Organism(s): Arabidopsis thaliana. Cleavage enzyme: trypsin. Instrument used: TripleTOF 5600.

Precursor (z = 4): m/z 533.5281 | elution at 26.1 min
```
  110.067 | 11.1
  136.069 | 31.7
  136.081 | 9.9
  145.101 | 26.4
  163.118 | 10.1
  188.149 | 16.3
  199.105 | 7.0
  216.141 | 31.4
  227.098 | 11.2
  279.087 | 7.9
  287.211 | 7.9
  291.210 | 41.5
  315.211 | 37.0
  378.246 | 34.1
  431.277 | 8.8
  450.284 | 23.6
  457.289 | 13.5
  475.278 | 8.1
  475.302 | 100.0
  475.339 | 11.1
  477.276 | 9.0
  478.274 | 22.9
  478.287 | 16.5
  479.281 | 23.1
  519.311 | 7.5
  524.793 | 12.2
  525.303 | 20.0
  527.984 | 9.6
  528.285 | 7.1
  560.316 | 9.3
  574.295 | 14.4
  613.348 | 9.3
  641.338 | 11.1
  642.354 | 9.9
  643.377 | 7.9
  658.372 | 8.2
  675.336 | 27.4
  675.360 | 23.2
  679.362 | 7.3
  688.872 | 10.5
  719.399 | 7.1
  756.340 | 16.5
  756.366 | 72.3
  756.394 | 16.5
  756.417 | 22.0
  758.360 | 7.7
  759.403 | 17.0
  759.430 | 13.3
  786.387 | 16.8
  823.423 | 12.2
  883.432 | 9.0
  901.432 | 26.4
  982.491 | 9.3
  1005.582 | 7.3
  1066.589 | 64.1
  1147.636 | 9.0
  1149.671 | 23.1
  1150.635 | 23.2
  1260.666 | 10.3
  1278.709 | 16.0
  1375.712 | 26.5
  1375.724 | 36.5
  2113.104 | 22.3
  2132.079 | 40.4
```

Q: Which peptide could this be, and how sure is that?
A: [+144.1021]-AVYYDPETGK[+144.1021]EDPSK[+144.1021]
Probability: 99%

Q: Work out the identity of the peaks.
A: 291.210 y1, 378.246 y2, 475.302 y3, 524.793 y7 2+, 1375.724 y10, 315.211 b2, 478.274 b3, 641.338 b4, 756.366 b5, 457.289 y3-H2O, 1260.666 y9-H2O, 679.362 y10-H2O 2+, 188.149 a1, 450.284 a3, 560.316 internal-ETGK[+144.1021], 574.295 internal-GK[+144.1021]ED